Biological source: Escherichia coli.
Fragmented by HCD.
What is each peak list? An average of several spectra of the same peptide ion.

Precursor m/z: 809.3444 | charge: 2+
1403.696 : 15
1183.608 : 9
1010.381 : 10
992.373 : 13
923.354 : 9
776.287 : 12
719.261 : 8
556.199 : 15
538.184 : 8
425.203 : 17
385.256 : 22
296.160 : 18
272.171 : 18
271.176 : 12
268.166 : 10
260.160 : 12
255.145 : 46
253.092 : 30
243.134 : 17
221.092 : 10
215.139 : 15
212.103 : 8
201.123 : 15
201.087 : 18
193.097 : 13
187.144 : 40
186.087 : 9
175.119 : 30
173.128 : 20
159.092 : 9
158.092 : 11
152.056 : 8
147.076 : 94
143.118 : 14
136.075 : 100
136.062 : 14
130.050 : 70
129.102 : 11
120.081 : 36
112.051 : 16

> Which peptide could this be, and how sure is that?
HDTSDYGFSYGAGLQ [0.99]

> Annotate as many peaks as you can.
136.075 imm Y
147.076 y1+
130.050 y1-NH3+
120.081 imm F
253.092 b2+
243.134 y2-NH3+
556.199 b5+
193.097 internal YG-CO
992.373 b9-H2O+
776.287 b7+
260.160 y2+
221.092 internal YG
1010.381 b9+
186.087 internal GAG
923.354 b8+
719.261 b6+
538.184 b5-H2O+